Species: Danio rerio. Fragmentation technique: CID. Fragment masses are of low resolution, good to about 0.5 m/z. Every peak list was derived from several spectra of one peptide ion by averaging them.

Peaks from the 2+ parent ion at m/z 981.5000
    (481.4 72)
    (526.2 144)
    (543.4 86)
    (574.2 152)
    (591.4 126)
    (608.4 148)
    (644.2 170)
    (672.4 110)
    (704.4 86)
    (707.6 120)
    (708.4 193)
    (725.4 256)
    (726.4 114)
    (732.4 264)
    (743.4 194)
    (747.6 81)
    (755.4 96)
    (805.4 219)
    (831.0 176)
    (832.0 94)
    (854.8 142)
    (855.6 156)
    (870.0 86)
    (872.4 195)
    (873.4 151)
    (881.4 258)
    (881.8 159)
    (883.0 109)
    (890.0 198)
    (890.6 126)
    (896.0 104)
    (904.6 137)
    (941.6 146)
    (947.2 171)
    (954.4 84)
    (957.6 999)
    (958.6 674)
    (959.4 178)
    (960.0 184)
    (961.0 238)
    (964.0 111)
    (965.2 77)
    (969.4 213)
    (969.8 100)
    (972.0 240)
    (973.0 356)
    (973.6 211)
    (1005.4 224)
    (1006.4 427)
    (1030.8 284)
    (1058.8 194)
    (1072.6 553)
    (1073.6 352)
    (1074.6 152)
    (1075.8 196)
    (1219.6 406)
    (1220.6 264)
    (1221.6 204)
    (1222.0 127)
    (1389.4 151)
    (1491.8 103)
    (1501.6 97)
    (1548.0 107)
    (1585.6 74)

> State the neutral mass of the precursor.
The value is 1960.985 Da, the product of (m/z − 1.00728) and 2.

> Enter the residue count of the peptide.
Its length is 20 residues.

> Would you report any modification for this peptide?
No, there is none to report.

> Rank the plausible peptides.
* TVTLGGDVFDPQGTLTGGAR: 0.99

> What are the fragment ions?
{"574.2": "y6", "732.4": "y8", "957.6": "y10", "1072.6": "y11", "1219.6": "y12", "831.0": "y17^2", "881.4": "y18^2", "644.2": "b7", "743.4": "b8", "890.6": "b9", "1005.4": "b10", "1501.6": "b15", "725.4": "b8-H2O", "872.4": "b9-H2O", "1585.6": "b16-NH3", "726.4": "b8-H2O M+1", "958.6": "y10 M+1", "1073.6": "y11 M+1", "1220.6": "y12 M+1"}

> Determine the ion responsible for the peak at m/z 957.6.
At m/z 957.6 the ion is y10, which denotes the last 10 residues (PQGTLTGGAR), charge 1+.

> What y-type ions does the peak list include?
y6, y8, y10, y11, y12, y17 and y18.

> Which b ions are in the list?
b7, b8, b9, b10 and b15.